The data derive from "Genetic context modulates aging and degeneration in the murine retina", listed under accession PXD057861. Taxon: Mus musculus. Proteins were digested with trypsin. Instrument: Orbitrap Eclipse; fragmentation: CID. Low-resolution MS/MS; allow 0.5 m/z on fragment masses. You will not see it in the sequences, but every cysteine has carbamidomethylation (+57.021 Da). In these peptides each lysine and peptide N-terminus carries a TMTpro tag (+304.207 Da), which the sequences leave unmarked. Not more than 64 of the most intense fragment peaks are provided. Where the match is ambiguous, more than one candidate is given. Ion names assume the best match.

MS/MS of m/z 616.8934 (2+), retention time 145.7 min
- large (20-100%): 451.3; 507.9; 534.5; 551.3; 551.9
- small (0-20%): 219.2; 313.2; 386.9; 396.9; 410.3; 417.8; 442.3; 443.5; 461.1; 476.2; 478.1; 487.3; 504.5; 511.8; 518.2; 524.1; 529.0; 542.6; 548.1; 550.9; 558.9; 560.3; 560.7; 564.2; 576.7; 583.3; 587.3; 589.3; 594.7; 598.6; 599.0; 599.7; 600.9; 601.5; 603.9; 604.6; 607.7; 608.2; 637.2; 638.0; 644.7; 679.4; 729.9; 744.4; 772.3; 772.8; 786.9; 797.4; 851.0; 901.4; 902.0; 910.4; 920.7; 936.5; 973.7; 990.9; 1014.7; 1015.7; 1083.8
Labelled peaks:
219.2  y2
589.3  y5
607.7  parent-H2O(2+)
901.4  b5
1014.7  b6
1015.7  b6 isotope
1083.8  b7-H2O
First choice: LLLQELSL (favoured, 75%)